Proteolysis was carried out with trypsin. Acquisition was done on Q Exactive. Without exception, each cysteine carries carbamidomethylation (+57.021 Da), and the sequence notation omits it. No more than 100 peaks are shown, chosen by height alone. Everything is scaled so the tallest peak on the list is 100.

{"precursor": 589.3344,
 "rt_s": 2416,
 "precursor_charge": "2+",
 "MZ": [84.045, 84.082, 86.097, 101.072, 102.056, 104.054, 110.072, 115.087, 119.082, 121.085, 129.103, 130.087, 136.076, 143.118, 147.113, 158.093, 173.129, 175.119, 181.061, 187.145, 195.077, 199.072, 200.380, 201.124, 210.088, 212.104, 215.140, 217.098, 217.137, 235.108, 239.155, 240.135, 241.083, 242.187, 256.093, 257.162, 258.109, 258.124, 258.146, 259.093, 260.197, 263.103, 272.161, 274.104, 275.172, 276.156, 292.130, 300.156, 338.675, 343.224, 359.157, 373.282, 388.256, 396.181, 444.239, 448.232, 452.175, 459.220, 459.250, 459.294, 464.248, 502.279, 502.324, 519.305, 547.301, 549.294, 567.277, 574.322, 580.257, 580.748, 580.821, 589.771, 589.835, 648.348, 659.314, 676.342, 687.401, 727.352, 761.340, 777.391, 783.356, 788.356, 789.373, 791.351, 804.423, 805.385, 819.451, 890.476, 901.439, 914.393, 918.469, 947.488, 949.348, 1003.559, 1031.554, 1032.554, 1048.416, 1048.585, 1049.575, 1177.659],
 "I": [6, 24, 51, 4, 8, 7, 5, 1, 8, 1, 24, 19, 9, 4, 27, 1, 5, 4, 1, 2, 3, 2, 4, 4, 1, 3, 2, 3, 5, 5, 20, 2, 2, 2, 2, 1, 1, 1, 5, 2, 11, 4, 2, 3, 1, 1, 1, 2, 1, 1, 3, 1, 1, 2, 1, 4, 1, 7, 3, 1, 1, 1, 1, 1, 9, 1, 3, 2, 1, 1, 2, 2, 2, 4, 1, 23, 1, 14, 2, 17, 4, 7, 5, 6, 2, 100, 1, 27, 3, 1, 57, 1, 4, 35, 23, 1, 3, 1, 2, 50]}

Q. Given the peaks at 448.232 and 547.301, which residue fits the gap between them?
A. Gap of 99.069 observed, consistent with residue mass 99.068 for valine (V).

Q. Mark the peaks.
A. 147.113: y1+ +K; 260.197: y2+ +L; 373.282: y3+ +L; 502.324: y4+ +E; 448.232: b3+ +RYQ; 547.301: b4+ +V; 676.342: b5+ +E; 338.675: b5++; 805.385: b6+ +E; 918.469: b7+ +L; 1031.554: b8+ +L; 129.103: y1-H2O+; 130.087: y1-NH3+; 242.187: y2-H2O+; 502.279: y8-H2O++; 659.314: b5-NH3+; 788.356: b6-NH3+; 901.439: b7-NH3+; 519.305: a4+; 648.348: a5+; 777.391: a6+; 890.476: a7+; 1003.559: a8+; 580.821: p-NH3++; 1177.659: p+; 241.083: EE-H2O internal; 259.093: EE internal; 292.130: YQ internal; 84.045: E-H2O immonium; 84.082: K-NH3 immonium; 86.097: L/I immonium; 101.072: Q immonium; 102.056: E immonium; 136.076: Y immonium; 1032.554: b8+ isotope

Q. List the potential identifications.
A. RYQVEELLK (confidence 0.99)

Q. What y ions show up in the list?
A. y1, y2, y3 and y4.